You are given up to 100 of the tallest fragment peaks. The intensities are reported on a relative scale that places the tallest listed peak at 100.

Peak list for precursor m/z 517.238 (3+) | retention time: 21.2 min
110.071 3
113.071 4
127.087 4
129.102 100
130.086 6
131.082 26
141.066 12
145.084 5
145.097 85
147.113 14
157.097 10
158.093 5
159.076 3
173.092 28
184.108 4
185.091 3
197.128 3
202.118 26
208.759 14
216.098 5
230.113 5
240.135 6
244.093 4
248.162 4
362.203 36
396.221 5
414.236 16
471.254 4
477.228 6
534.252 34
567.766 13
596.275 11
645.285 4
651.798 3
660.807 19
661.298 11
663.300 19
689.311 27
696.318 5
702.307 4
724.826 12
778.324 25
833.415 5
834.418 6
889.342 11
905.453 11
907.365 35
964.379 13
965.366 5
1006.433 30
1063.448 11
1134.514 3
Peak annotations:
mz,ion
147.113,y1
248.162,y2
362.203,y4
477.228,y5
534.252,y6
663.300,y7
778.324,y8
907.365,y9
1006.433,y10
1134.514,y11
567.766,y11²⁺
660.807,y12²⁺
689.311,y13²⁺
724.826,y14²⁺
173.092,b2
230.113,b3
702.307,b14²⁺
129.102,y1-H2O
130.086,y1-NH3
645.285,y7-H2O
889.342,y9-H2O
651.798,y12-H2O²⁺
145.097,a2
202.118,a3
131.082,internal GT-CO
141.066,internal GT-H2O
159.076,internal GT
216.098,internal GGT
244.093,internal GE(+57.02)
396.221,internal E(+57.02)KV-H2O
414.236,internal E(+57.02)KV
471.254,internal GE(+57.02)KV
Leading candidate: TAGE(+57.02)KVEDEGDGGTK
Reliability: 50%
Competing matches: (+57.02)-TAGEKVEDEGDGGTK, probability 30%
Same sequence; the site is what is uncertain.
From protein: Electron transfer flavoprotein subunit beta (RAM_08400, A0A9R0U750) | Residues: 236-250 | Protein's organism: Amycolatopsis mediterranei | Observed mass: 1548.692 Da

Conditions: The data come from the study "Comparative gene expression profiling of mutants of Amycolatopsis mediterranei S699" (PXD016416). Sample source (organism): Amycolatopsis mediterranei S699. Recorded for this sample: material: cells. Proteolytic enzyme: trypsin. Note that the instrument was Q Exactive.